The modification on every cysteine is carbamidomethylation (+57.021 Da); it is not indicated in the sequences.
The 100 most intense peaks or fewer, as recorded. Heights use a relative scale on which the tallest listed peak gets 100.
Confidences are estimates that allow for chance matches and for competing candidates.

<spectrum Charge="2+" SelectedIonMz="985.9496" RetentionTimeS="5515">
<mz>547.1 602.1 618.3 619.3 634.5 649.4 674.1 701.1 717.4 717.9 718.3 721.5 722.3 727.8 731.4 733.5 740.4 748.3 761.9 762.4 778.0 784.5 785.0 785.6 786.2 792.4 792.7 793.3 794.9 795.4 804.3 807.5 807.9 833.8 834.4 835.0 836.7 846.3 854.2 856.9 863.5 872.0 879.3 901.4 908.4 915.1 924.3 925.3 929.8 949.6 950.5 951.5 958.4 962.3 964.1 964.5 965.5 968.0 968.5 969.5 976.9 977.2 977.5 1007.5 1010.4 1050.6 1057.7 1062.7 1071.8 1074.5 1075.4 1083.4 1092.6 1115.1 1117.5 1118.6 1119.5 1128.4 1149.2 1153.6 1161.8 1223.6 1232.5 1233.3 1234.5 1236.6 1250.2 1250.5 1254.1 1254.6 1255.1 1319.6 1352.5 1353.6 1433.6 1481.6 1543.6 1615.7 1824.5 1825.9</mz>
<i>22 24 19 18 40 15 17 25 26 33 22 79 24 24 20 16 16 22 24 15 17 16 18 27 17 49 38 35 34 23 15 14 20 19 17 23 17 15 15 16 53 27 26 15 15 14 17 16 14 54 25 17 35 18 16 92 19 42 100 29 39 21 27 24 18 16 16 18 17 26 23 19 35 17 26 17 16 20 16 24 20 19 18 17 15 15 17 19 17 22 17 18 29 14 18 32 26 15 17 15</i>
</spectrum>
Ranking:
* LDFDQEMQTAASSSALEK, probability 99%
Mods: none
Monoisotopic mass: 1969.8939 Da
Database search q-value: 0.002
Neutral mass: 1969.885 Da
Assignments:
- y5 or y11^2, 547.1
- y6, 634.5
- y7, 721.5
- y7 M+1, 722.3
- b6-NH3, 731.4
- b6, 748.3
- y8, 792.4
- y9, 863.5
- y16^2, 872.0
- b7, 879.3
- y10, 964.5
- y10 M+1, 965.5
- parent-H2O^2, 976.9
- b8, 1007.5
- y11-H2O, 1074.5
- y11, 1092.6
- y12, 1223.6
- b11-H2O, 1232.5
- b11-H2O M+1, 1233.3
- b11, 1250.5
- b12-H2O, 1319.6
- y13, 1352.5
- y13 M+1, 1353.6

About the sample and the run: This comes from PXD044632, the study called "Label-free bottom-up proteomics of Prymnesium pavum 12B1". Sample from Prymnesium parvum. Sample details: strain: 12B1; material: lyophilized cell pellet; extract: tryptic peptides (urea/SDS lysate). The proteins were cleaved with trypsin. Measured on Orbitrap Fusion (CID). The fragment scans are low resolution (about ±0.5 m/z).